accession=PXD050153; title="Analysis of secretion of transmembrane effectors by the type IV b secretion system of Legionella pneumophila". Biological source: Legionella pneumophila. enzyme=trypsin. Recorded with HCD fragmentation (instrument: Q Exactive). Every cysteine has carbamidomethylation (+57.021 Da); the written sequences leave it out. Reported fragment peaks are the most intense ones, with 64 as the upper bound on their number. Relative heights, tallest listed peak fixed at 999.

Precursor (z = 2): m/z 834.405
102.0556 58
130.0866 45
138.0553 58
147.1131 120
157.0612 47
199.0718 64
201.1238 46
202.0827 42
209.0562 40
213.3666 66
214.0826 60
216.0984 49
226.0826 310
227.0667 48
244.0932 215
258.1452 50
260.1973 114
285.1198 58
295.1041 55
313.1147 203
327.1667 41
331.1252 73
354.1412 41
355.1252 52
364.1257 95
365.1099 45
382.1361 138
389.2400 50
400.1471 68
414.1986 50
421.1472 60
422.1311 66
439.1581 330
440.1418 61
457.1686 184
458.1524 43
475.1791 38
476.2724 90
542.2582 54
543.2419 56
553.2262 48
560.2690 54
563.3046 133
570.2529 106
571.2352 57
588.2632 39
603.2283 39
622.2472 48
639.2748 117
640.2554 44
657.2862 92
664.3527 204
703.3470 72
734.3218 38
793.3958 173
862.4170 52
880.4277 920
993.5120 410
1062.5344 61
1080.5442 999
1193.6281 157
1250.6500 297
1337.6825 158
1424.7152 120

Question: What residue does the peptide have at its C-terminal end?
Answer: Lysine, written K.

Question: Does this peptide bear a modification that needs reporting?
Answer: No modifications to list.

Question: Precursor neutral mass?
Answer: 1666.795 Da, calculated as (m/z − 1.00728) × 2.

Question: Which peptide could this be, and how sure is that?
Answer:
* ENSSGLSISETSSEIK: 99%

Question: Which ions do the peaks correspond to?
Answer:
mz,ion
147.1131,y1
260.1973,y2
389.2400,y3
476.2724,y4
563.3046,y5
664.3527,y6
793.3958,y7
880.4277,y8
993.5120,y9
1080.5442,y10
1193.6281,y11
1250.6500,y12
1337.6825,y13
1424.7152,y14
244.0932,b2
331.1252,b3
475.1791,b5
588.2632,b6
130.0866,y1-NH3
862.4170,y8-H2O
1062.5344,y10-H2O
226.0826,b2-H2O
227.0667,b2-NH3
313.1147,b3-H2O
400.1471,b4-H2O
457.1686,b5-H2O
458.1524,b5-NH3
570.2529,b6-H2O
571.2352,b6-NH3
657.2862,b7-H2O
102.0556,a1
216.0984,a2
560.2690,a6
201.1238,LS internal
202.0827,NS internal
258.1452,SGL internal